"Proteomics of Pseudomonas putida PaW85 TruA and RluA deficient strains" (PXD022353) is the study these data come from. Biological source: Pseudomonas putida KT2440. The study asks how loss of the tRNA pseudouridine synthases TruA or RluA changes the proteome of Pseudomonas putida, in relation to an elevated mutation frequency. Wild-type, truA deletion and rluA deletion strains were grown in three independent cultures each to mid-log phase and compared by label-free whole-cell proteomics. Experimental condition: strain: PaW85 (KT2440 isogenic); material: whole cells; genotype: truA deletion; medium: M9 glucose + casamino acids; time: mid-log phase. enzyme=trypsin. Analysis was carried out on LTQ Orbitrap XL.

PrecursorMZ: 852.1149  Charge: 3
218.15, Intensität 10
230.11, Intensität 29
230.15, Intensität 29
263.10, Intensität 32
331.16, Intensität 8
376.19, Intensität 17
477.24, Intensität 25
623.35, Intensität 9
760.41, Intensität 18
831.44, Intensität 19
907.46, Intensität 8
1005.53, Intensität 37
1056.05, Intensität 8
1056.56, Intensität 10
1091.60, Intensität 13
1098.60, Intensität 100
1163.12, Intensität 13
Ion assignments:
m/z 230.11: b2
m/z 331.16: b3
m/z 623.35: y5
m/z 760.41: y6
m/z 831.44: y7
m/z 907.46: y16^2
m/z 1005.53: y18^2
m/z 1056.05: y19^2
m/z 1091.60: y9
m/z 1163.12: y21^2
Leading candidate: TQTLTPVHEVNSGVFLAHATIYR, 0.90
Elemental formula: C115H180N32O34 | Intensity explained: 42% | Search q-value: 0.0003 | Protein: Acylneuraminate cytidylyltransferase (PP_1790, Q88LY6) | Observed mass: 2553.323 Da